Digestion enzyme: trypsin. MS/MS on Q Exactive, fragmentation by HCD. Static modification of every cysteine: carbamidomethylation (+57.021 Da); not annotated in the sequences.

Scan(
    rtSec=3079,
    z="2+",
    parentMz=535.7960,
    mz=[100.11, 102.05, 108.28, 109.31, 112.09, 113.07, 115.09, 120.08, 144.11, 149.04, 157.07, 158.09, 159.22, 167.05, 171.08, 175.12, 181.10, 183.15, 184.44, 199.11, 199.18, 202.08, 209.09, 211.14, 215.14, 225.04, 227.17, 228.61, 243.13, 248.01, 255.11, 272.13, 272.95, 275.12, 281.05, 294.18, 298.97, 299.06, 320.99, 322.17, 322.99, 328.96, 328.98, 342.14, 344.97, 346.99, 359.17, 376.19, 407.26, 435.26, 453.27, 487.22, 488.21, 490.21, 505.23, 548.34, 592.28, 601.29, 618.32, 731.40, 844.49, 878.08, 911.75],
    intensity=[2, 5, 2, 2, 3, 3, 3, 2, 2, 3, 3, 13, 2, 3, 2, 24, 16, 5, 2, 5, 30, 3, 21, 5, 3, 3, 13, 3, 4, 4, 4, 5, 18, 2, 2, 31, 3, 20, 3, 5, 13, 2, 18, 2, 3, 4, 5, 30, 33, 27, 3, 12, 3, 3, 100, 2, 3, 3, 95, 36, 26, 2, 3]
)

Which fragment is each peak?
y1 (175.12); y3 (376.19); y4 (505.23); y5 (618.32); y6 (731.40); y7 (844.49); b4 (453.27); y1-NH3 (158.09); y2-NH3 (272.13); y3-NH3 (359.17); y4-H2O (487.22); y4-NH3 (488.21); y5-NH3 (601.29); b2-H2O (209.09); b3-H2O (322.17); b4-H2O (435.26); b5-H2O (548.34); a1 (102.05); a2 (199.11); int PL-CO (183.15); int LL-CO (199.18); int SN (202.08); int PL (211.14); int IE-CO (215.14); int LL (227.17); int IE (243.13); R-NH3 immonium (112.09)

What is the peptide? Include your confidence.
#1 EPLLIESNR 99%

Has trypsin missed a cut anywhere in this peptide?
None present.

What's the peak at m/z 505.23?
It is y4 at m/z 505.23: the last 4 residues (ESNR), charge 1+.